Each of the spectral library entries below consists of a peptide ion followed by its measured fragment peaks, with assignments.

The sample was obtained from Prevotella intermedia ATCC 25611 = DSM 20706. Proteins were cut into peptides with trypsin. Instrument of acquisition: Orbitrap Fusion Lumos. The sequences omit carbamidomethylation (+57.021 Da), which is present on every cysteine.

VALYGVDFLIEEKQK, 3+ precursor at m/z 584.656
mass 120.080 int 0.500 label imm(F);
mass 129.102 int 0.474 label y1-H2O;
mass 136.075 int 1.000 label imm(Y);
mass 143.117 int 0.929 label a2;
mass 157.133 int 0.223 label internal-AL-CO;
mass 171.112 int 0.993 label b2;
mass 175.118 int 0.507;
mass 185.128 int 0.221 label internal-AL;
mass 221.092 int 0.261 label internal-YG;
mass 233.164 int 0.445 label internal-FL-CO;
mass 249.160 int 0.568;
mass 261.159 int 0.322 label internal-FL;
mass 272.124 int 0.226 label internal-GVD;
mass 303.145 int 0.475;
mass 334.176 int 0.282 label internal-LYG;
mass 339.166 int 0.245;
mass 403.266 int 0.252 label y3;
mass 412.226 int 0.209;
mass 435.187 int 0.222 label internal-YGVD;
mass 456.292 int 0.390;
mass 490.277 int 0.243;
mass 532.309 int 0.251 label y4;
mass 575.812 int 0.207;
mass 600.277 int 0.311;
mass 612.383 int 0.229;
mass 653.356 int 0.387 label y11++;
mass 653.857 int 0.390 label y11++ isotope;
mass 661.351 int 0.678 label y5;
mass 667.340 int 0.343;
mass 699.345 int 0.420;
mass 734.888 int 0.483 label y12++;
mass 774.435 int 0.821 label y6;
mass 796.383 int 0.363;
mass 823.446 int 0.799;
mass 887.518 int 0.558 label y7;
mass 909.466 int 0.694;
mass 956.482 int 0.207;
mass 1034.587 int 0.373 label y8;
mass 1149.612 int 0.733 label y9;
mass 1305.703 int 0.422 label y11
Estimated confidence: near certain

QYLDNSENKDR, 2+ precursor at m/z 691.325
mass 129.102 int 0.759;
mass 136.075 int 0.180 label imm(Y);
mass 175.118 int 0.488 label y1;
mass 237.123 int 1.000;
mass 240.134 int 0.320;
mass 246.123 int 0.172;
mass 247.107 int 0.289;
mass 259.092 int 0.151;
mass 264.134 int 0.350 label a2;
mass 265.118 int 0.468;
mass 274.118 int 0.162 label b2-H2O;
mass 394.160 int 0.171;
mass 431.703 int 0.161 label y7++;
mass 489.219 int 0.151 label y8++;
mass 503.257 int 0.180;
mass 523.203 int 0.239;
mass 532.284 int 0.165 label y4;
mass 550.271 int 0.158;
mass 559.277 int 0.283;
mass 561.301 int 0.216;
mass 561.802 int 0.833;
mass 632.299 int 0.468;
mass 640.808 int 0.190;
mass 673.807 int 0.200;
mass 681.364 int 0.161;
mass 682.318 int 0.698 label precursor-H2O++;
mass 682.812 int 0.845 label precursor-NH3++;
mass 748.358 int 0.228 label y6;
mass 760.393 int 0.792;
mass 859.461 int 0.433;
mass 862.399 int 0.347 label y7;
mass 954.507 int 0.283;
mass 960.400 int 0.143 label y8-NH3;
mass 977.426 int 0.478 label y8;
mass 988.504 int 0.419;
mass 1025.543 int 0.234;
mass 1090.510 int 0.526 label y9;
mass 1117.545 int 0.573;
mass 1121.592 int 0.155;
mass 1122.595 int 0.825
Estimated confidence: very likely

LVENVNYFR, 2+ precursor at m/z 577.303
mass 86.096 int 0.223 label imm(L/I);
mass 110.071 int 0.034;
mass 120.080 int 0.033 label imm(F);
mass 129.102 int 0.045;
mass 136.075 int 0.062 label imm(Y);
mass 147.113 int 0.061;
mass 156.076 int 0.033;
mass 171.149 int 0.088;
mass 175.119 int 0.084 label y1;
mass 178.243 int 0.037;
mass 185.165 int 0.692 label a2;
mass 201.124 int 0.032 label internal-VE-CO;
mass 213.160 int 0.219 label b2;
mass 225.098 int 0.043;
mass 226.082 int 0.034 label internal-EN-H2O;
mass 229.118 int 0.046 label internal-VE;
mass 230.129 int 0.055;
mass 231.113 int 0.067;
mass 244.093 int 0.047 label internal-EN;
mass 248.139 int 0.068;
mass 253.093 int 0.031;
mass 305.160 int 0.031 label y2-NH3;
mass 322.187 int 0.063 label y2;
mass 343.161 int 0.049 label internal-VEN;
mass 440.251 int 0.087;
mass 485.251 int 0.090 label y3;
mass 558.288 int 0.032;
mass 567.292 int 0.035;
mass 582.265 int 0.053 label y4-NH3;
mass 591.292 int 0.038;
mass 599.294 int 0.269 label y4;
mass 698.361 int 0.100 label y5;
mass 733.390 int 0.033;
mass 812.404 int 0.294 label y6;
mass 879.492 int 0.127;
mass 923.435 int 0.074 label y7-H2O;
mass 924.424 int 0.117 label y7-NH3;
mass 941.447 int 1.000 label y7;
mass 952.419 int 0.034;
mass 1040.514 int 0.119 label y8
Estimated confidence: near certain

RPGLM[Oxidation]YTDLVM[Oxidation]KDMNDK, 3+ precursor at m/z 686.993
mass 110.071 int 0.215;
mass 129.102 int 0.629 label y1-H2O;
mass 130.086 int 0.206 label y1-NH3;
mass 136.075 int 1.000 label imm(Y);
mass 147.113 int 0.437 label y1;
mass 175.119 int 0.265;
mass 178.245 int 0.204;
mass 185.165 int 0.220;
mass 249.160 int 0.667;
mass 262.140 int 0.181 label y2;
mass 299.139 int 0.304;
mass 334.176 int 0.360;
mass 424.267 int 0.257 label b4;
mass 443.722 int 0.156;
mass 449.194 int 0.201 label y7++;
mass 476.226 int 0.215;
mass 571.302 int 0.183 label b5;
mass 605.305 int 0.174;
mass 643.773 int 0.163;
mass 644.664 int 0.282;
mass 665.660 int 0.479 label precursor-CH4SO+++;
mass 665.994 int 0.713 label precursor-CH4SO+++ isotope;
mass 718.372 int 0.239;
mass 724.361 int 0.217;
mass 744.871 int 0.164;
mass 750.345 int 0.167 label y6;
mass 833.382 int 0.617 label y7-CH4SO;
mass 839.389 int 0.160;
mass 886.444 int 0.553 label b8-CH4SO;
mass 887.481 int 0.587;
mass 897.380 int 0.458 label y7;
mass 926.422 int 0.588;
mass 932.450 int 0.282 label y8-CH4SO;
mass 950.439 int 0.817 label b8;
mass 996.451 int 0.235 label y8;
mass 999.532 int 0.292 label b9-CH4SO;
mass 1047.516 int 0.205;
mass 1063.524 int 0.600 label b9;
mass 1096.526 int 0.822;
mass 1162.585 int 0.244 label b10
Estimated confidence: very likely
Close rivals: RPGLM[Oxidation]YTDLVMKDM[Oxidation]NDK - long shot

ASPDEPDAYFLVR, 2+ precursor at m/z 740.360
mass 110.071 int 0.038;
mass 120.080 int 0.042 label imm(F);
mass 129.102 int 0.119;
mass 131.081 int 0.049 label a2;
mass 136.075 int 0.079 label imm(Y);
mass 147.113 int 0.033;
mass 159.076 int 0.049 label b2;
mass 175.119 int 0.123 label y1;
mass 185.092 int 0.149 label internal-SP;
mass 187.144 int 0.040;
mass 203.066 int 0.087;
mass 204.134 int 0.031;
mass 213.087 int 0.578 label internal-PD;
mass 245.077 int 0.056 label internal-DE;
mass 274.188 int 0.043 label y2;
mass 284.124 int 0.039 label internal-PDA;
mass 300.119 int 0.032 label internal-SPD;
mass 314.135 int 0.069;
mass 324.119 int 0.056 label internal-PDE-H2O;
mass 332.109 int 0.066;
mass 342.130 int 0.457 label internal-PDE;
mass 351.203 int 0.037;
mass 387.272 int 0.051 label y3;
mass 395.157 int 0.031;
mass 429.161 int 0.035 label internal-SPDE;
mass 490.764 int 0.058 label y8++;
mass 534.340 int 0.130 label y4;
mass 652.820 int 0.031;
mass 661.325 int 0.080 label y11++;
mass 661.826 int 0.111 label y11++ isotope;
mass 697.403 int 0.110 label y5;
mass 768.440 int 0.264 label y6;
mass 883.468 int 0.128 label y7;
mass 980.519 int 1.000 label y8;
mass 1050.462 int 0.050;
mass 1091.551 int 0.048 label y9-H2O;
mass 1109.561 int 0.166 label y9;
mass 1224.588 int 0.206 label y10;
mass 1321.641 int 0.055 label y11;
mass 1322.643 int 0.057 label y11 isotope
Estimated confidence: near certain